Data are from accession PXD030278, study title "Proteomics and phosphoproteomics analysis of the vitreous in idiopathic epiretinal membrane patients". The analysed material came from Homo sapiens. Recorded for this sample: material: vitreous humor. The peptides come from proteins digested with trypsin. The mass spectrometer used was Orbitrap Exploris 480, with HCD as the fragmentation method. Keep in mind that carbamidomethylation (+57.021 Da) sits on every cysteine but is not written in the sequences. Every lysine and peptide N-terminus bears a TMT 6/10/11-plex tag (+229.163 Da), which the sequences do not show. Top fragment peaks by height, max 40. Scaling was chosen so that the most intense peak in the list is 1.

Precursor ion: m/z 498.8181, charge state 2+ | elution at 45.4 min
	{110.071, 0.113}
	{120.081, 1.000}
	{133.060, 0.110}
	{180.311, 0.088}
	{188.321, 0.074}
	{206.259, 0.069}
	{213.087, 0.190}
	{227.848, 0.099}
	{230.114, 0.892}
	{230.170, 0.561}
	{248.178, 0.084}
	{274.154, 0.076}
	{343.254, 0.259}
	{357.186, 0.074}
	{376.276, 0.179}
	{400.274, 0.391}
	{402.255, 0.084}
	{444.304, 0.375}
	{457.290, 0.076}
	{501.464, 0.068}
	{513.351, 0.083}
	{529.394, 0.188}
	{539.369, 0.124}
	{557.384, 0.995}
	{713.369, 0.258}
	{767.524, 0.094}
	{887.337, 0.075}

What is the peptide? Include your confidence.
ITIPLPN
Chance of being right: 98%

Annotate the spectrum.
[(133.060, "y1 +N"), (230.114, "y2 +P"), (343.254, "b1 +I"), (444.304, "b2 +T"), (557.384, "b3 +I"), (767.524, "b5 +PL"), (213.087, "y2-NH3"), (539.369, "b3-H2O"), (529.394, "a3"), (230.170, "cleaved tag")]

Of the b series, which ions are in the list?
b1, b2, b3 and b5.